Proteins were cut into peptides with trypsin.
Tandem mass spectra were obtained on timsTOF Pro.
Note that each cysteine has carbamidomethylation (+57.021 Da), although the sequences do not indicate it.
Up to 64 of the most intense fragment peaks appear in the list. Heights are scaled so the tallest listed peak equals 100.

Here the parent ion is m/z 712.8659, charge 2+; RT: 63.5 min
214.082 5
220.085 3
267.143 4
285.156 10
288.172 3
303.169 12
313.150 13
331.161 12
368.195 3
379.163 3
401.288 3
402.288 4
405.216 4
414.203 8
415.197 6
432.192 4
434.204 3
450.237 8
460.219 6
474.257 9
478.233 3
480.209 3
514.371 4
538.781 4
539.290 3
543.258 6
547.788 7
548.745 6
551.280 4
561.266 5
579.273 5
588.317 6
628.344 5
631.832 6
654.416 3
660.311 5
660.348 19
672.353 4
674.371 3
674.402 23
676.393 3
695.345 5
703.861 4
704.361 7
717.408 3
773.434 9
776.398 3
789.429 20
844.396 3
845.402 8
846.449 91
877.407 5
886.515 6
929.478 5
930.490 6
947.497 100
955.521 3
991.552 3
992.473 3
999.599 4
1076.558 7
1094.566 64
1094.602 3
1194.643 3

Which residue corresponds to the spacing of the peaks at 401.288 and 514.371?
The spacing of 113.083 matches leucine or isoleucine (L/I), whose residue mass is 113.084.

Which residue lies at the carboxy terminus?
That is arginine (R).

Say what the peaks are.
401.288,y3 +LIR
514.371,y4 +L
674.402,y5 +C
789.429,y6 +D
846.449,y7 +G
947.497,y8 +T
474.257,y8^2+
1094.566,y9 +F
547.788,y9^2+
331.161,b4
478.233,b5 +F
579.273,b6 +T
1076.558,y9-18
538.781,y9-18^2+
588.317,y10-18^2+
631.832,y11-18^2+
214.082,b3-18
313.150,b4-18
460.219,b5-18
561.266,b6-18
303.169,a4
450.237,a5
551.280,a6
703.861,prec-18^2+
405.216,internal-VFTG
704.361,prec-18^2+ iso1

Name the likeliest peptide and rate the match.
GSSVFTGDCLLIR
Conf.: very strong, 99%

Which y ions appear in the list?
y3, y4, y5, y6, y7, y8 and y9.

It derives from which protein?
Persulfide dioxygenase ETHE1, mitochondrial (QVE165_LOCUS32708, A0A815FJT3, Adineta steineri), residues 158 to 170; the same sequence is also encoded elsewhere (other genes: 3).

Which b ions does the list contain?
b4, b5 and b6.

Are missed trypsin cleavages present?
None.